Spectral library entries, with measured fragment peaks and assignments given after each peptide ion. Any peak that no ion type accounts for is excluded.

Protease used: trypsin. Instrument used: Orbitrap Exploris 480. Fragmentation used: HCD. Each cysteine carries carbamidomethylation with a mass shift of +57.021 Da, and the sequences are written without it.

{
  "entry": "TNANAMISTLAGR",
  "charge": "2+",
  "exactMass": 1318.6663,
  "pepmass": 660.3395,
  "mz_values": [1104.5792,1087.5542,1033.5424,1016.5182,919.5001,848.4634,830.4488,717.4235,699.4127,604.3397,603.2535,586.2282,517.3077,472.2137,455.1867,454.2034,416.2603,401.1766,384.1502,383.1658,371.1662,317.1279,303.1768,300.1293,287.1344,286.1510,270.1081,269.1237,257.1239,232.1400,216.0974,199.0708,198.0867,188.1024,186.0868,175.1185,158.0919,129.0655],
  "intensity_values": [573,91,669,75,608,999,32,919,28,937,43,72,142,186,184,50,95,90,126,38,50,38,133,39,227,43,46,76,96,106,825,68,42,83,159,80,82,151],
  "label": ["y(11)","y(11)-NH3","y(10)","y(10)-NH3","y(9)","y(8)","y(8)-H2O","y(7)","y(7)-H2O","y(6)","b(6)","b(6)-NH3","y(5)","b(5)","b(5)-NH3","b(5)-H2O","y(4)","b(4)","b(4)-NH3","b(4)-H2O","int NANA","int NAM","y(3)","int NAN","b(3)","y(3)-NH3","b(3)-NH3","b(3)-H2O","int ANA","y(2)","b(2)","b(2)-NH3","b(2)-H2O","a(2)","int NA","y(1)","y(1)-NH3","int AG"]
}
Chance of being right: 0.99

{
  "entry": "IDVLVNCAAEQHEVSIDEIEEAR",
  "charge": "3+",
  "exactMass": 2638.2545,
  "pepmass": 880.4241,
  "mz_values": [1825.8395,1754.8138,1683.7778,1554.7347,1537.7135,1426.6772,1289.6187,1263.5894,1206.0750,1160.5762,1156.5411,1148.0317,1099.9999,1091.4902,1090.9937,1061.5078,1050.4662,1041.9548,1041.4567,993.4444,984.9327,974.4763,913.4302,877.9112,861.3924,842.3918,768.8669,746.3664,713.8425,617.3243,540.3380,504.2394,441.2694,427.2535,417.1542,413.2747,375.1975,374.1480,346.1169,328.1856,300.1909,275.0802,246.1556,229.1177,215.1021,213.1592,201.1228,187.1071,185.1643,175.1184,133.0426,110.0710],
  "intensity_values": [31,53,78,110,43,286,272,109,87,270,303,53,629,100,40,434,737,152,54,222,45,95,171,126,184,54,49,174,71,73,50,81,247,120,60,105,73,33,63,999,68,86,144,542,79,205,119,49,192,91,34,54],
  "label": ["y(16)","y(15)","y(14)","y(13)","y(13)-NH3","y(12)","y(11)","y(22)^2","y(21)^2","y(10)","y(20)^2","y(20)-NH3^2","y(19)^2","y(19)-NH3^2","y(19)-H2O^2","y(9)","y(18)^2","y(18)-NH3^2","y(18)-H2O^2","y(17)^2","y(17)-NH3^2","y(8)","y(16)^2","y(15)^2","y(7)","y(14)^2","y(13)-H2O^2","y(6)","y(12)^2","y(5)","b(5)","y(4)","b(4)","int DVLV","int NCAA","a(4)","y(3)","int VNC","int NCA","b(3)","a(3)","int NC","y(2)","b(2)","int DV","int VL","a(2)","int VS","int VL-CO","y(1)","imm. C(cam)","imm. H"]
}
Chance of being right: 0.99

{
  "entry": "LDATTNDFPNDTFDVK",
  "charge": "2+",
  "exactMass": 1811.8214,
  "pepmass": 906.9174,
  "mz_values": [1513.6702,1496.6559,1412.6301,1395.6124,1311.5815,1294.5594,1197.5393,1082.5117,1064.5072,935.4445,918.4227,917.4376,860.3748,838.3967,731.3206,724.3503,714.2991,713.3097,690.2719,609.3228,575.2465,508.2742,484.2393,432.1711,428.1759,401.2026,383.1919,377.1450,373.2072,361.2072,331.1244,327.1295,300.1546,288.1173,270.1079,246.1808,229.1178,216.0976,212.1027,203.1024,201.1228,185.0918,173.0917,147.1124,130.0858,129.1020,120.0806],
  "intensity_values": [71,23,235,27,220,41,208,332,26,999,42,41,25,75,42,68,29,32,216,150,33,88,74,41,46,65,83,30,24,68,73,50,155,44,49,133,315,32,24,23,57,57,49,124,52,60,61],
  "label": ["y(13)","y(13)-NH3","y(12)","y(12)-NH3","y(11)","y(11)-NH3","y(10)","y(9)","y(9)-H2O","y(8)","y(8)-NH3","y(8)-H2O","b(8)-H2O","y(7)","b(7)","y(6)","b(7)-NH3","b(7)-H2O","int PNDTFD","y(5)","int PNDTF","y(4)","b(5)-H2O","int TTND","int PNDT","b(4)","b(4)-H2O","int NDF","a(4)","y(3)","int TND","int PND","b(3)","int DAT","int DAT-H2O","y(2)","b(2)","int TN","int PN","int TT","a(2)","int TT-H2O","int AT","y(1)","y(1)-NH3","y(1)-H2O","imm. F"]
}
Chance of being right: 0.99

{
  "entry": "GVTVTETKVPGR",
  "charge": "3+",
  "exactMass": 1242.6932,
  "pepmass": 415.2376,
  "mz_values": [887.4930,869.4783,786.4451,657.4037,556.3560,544.3081,535.3018,493.7839,484.7805,444.2500,440.2474,435.2451,428.2609,393.7266,384.7210,332.1444,329.1915,312.1689,302.1708,284.1615,258.1443,240.1340,232.1398,231.0972,230.1498,203.1022,201.1230,183.1126,175.1187,173.1282,165.1001,157.0969,129.1020],
  "intensity_values": [279,17,105,198,125,166,30,90,18,298,16,39,168,27,34,32,315,28,34,31,31,24,17,65,56,48,151,28,222,437,22,159,999],
  "label": ["y(8)","y(8)-H2O","y(7)","y(6)","y(5)","y(10)^2","b(11)^2","y(9)^2","y(9)-H2O^2","y(8)^2","b(5)-H2O","y(8)-H2O^2","y(4)","y(7)^2","y(7)-H2O^2","int TET","y(3)","y(3)-NH3","int TVT","int TVT-H2O","b(3)","b(3)-H2O","y(2)","int TE","a(3)","int TE-CO","int VT","int VT-H2O","y(1)","int VT-CO","y(3)^2","b(2)","a(2)"]
}
Chance of being right: 0.99

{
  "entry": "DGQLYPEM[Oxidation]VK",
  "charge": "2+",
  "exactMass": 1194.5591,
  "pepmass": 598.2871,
  "mz_values": [895.4589,831.4600,782.3740,764.3623,718.3759,619.3110,601.3013,577.2613,555.3127,537.2004,522.2579,504.2497,503.2568,473.2050,414.1981,397.1713,396.1871,393.2158,386.2023,374.1370,329.2180,310.1590,301.1138,284.0878,283.1035,273.1194,246.1808,227.1023,186.0868,173.0553,147.1127,145.0604,136.0755,129.1020],
  "intensity_values": [176,137,481,44,274,999,33,26,451,30,58,27,47,124,149,25,29,98,24,156,60,50,726,30,182,37,27,30,97,253,38,88,136,28],
  "label": ["y(7)","y(7)-CH4SO","y(6)","y(6)-H2O","y(6)-CH4SO","y(5)","y(5)-H2O","b(5)","y(5)-CH4SO","int YPEM[Oxidation]","y(4)","y(4)-H2O","y(8)-H2O^2","int PEM[Oxidation]V","b(4)","b(4)-NH3","b(4)-H2O","y(3)","a(4)","int PEM[Oxidation]","y(3)-CH4SO","y(5)^2","b(3)","b(3)-NH3","b(3)-H2O","a(3)","y(2)","int PE","int GQ","b(2)","y(1)","a(2)","imm. Y","y(1)-H2O"]
}
Chance of being right: 0.99

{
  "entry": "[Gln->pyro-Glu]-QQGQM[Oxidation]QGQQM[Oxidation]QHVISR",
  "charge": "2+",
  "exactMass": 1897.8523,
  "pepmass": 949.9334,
  "mz_values": [1310.6292,1263.6497,1199.6003,1135.5977,918.4333,917.9346,830.3904,757.2903,739.4202,611.3615,572.2129,508.2138,474.3011,425.1777,375.2343,262.1511,240.0982,175.1187],
  "intensity_values": [91,83,142,223,999,806,109,88,170,407,239,88,381,298,580,574,194,355],
  "label": ["y(11)-NH3","y(11)-CH4SO","y(10)","y(10)-CH4SO","parent-CH4SO^2 isotope","parent-CH4SO^2","y(14)^2","b(7)","y(6)","y(5)","b(5)","b(5)-CH4SO","y(4)","b(4)","y(3)","y(2)","b(2)","y(1)"]
}
Chance of being right: 0.99